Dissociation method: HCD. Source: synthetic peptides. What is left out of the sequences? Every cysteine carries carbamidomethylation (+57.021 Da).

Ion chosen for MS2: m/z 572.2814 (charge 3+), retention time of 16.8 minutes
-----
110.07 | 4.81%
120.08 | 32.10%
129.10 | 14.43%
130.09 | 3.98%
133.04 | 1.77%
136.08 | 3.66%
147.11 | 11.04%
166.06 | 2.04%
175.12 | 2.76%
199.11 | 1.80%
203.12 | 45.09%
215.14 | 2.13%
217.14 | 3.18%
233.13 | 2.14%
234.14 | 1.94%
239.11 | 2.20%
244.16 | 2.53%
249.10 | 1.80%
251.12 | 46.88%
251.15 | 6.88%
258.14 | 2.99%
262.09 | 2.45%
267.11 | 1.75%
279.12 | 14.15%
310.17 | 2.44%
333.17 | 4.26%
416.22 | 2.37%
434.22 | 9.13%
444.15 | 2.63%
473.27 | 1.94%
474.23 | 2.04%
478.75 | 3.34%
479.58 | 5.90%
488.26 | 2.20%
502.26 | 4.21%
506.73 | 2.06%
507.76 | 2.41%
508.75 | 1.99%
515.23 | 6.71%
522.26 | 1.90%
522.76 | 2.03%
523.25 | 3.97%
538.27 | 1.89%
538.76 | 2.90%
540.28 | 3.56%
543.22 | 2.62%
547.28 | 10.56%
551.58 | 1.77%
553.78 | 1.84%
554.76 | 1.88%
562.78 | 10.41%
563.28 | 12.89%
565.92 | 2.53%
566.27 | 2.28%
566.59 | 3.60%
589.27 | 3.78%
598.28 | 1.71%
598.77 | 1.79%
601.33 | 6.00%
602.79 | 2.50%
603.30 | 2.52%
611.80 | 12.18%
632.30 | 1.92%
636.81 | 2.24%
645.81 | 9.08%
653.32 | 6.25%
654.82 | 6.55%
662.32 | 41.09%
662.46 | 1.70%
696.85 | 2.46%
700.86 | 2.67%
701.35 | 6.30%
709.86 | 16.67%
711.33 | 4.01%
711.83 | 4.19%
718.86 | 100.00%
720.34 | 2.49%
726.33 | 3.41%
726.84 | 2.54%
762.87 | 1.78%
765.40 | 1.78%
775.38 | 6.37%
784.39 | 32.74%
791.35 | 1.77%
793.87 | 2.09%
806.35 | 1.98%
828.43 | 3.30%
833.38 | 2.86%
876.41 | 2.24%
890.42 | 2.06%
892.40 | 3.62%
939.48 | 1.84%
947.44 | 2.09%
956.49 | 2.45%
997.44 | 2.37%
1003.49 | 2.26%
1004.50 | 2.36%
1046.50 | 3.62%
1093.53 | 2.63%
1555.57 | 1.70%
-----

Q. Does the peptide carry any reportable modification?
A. No modification to report.

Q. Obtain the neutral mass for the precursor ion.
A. By the relation M = (m/z − 1.00728) × 3, M is 1713.822 Da.

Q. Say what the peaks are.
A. 147.11 (y1) | 333.17 (y3) | 434.22 (y4) | 828.43 (y7) | 956.49 (y8) | 478.75 (y8(2+)) | 547.28 (y9(2+)) | 611.80 (y10(2+)) | 662.32 (y11(2+)) | 718.86 (y12(2+)) | 479.58 (y12(3+)) | 784.39 (y13(2+)) | 279.12 (b2) | 522.26 (b8(2+)) | 129.10 (y1-H2O) | 130.09 (y1-NH3) | 258.14 (y2-H2O) | 416.22 (y4-H2O) | 538.27 (y9-H2O(2+)) | 538.76 (y9-NH3(2+)) | 602.79 (y10-H2O(2+)) | 653.32 (y11-H2O(2+)) | 709.86 (y12-H2O(2+)) | 775.38 (y13-H2O(2+)) | 632.30 (b10-H2O(2+)) | 711.83 (b12-NH3(2+)) | 251.12 (a2) | 215.14 (internal LT) | 239.11 (internal TH) | 249.10 (internal EH-H2O) | 267.11 (internal EH) | 110.07 (imm(H)) | 120.08 (imm(F)) | 522.76 (b8(2+) iso1) | 603.30 (y10-H2O(2+) iso1)

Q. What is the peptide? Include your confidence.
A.
#1 FMLTEHQRTHTGEK - very strong